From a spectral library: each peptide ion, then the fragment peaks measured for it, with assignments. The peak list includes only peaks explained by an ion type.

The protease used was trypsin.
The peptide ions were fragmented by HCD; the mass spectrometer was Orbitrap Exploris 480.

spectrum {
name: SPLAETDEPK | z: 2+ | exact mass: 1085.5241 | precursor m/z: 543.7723
(129.103, 51) y1-H2O
(147.114, 26) y1
(157.098, 41) a2
(183.151, 14) int. PL-CO
(185.094, 31) b2
(211.144, 12) int. PL
(226.156, 13) y2-H2O
(244.168, 36) y2
(298.180, 27) b3
(369.215, 19) b4
(500.257, 47) y9++
(589.289, 25) y5
(718.327, 39) y6
(789.369, 100) y7
(902.451, 46) y8
}
Assignment confidence: confident